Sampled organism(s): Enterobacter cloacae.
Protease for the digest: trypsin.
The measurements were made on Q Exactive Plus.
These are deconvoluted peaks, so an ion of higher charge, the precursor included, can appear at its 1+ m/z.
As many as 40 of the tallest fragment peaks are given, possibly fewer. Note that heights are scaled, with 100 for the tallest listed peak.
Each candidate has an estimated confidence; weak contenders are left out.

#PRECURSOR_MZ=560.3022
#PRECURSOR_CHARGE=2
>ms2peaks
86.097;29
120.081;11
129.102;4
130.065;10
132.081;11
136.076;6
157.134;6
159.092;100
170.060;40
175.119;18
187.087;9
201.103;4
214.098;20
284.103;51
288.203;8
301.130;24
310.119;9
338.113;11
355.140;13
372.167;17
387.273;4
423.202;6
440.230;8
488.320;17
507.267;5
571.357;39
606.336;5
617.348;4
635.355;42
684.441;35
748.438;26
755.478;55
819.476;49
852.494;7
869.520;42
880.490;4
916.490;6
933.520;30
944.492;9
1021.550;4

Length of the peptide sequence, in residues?
The peptide has 9 residues.

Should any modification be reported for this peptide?
Yes, the peptide is modified: oxidation on M5.

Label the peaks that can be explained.
immonium L/I = 86.097, immonium W = 159.092, y(1) = 175.119, b(2)-NH3 = 284.103, y(2) = 288.203, b(2) = 301.130, b(3)-NH3 = 355.140, b(3) = 372.167, y(3) = 387.273, y(4) = 488.320, y(5)-CH4SO = 571.357, y(5)-H2O = 617.348, y(5) = 635.355, y(6)-CH4SO = 684.441, y(6) = 748.438, y(7)-CH4SO = 755.478, y(7) = 819.476, y(8)-CH4SO = 869.520, y(8)-NH3 = 916.490, y(8) = 933.520

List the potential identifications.
WNAIM[Oxidation]TVLR
ID confidence: 99%
Not ruled out: -

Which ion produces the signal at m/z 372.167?
The ion b(3) gives the peak at m/z 372.167; it corresponds to the first 3 residues (WNA), charge 1+.

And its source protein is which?
Pyruvate dehydrogenase E1 component (aceE, A0A330GE00), residues 88 to 96 (shared; other genes: 1).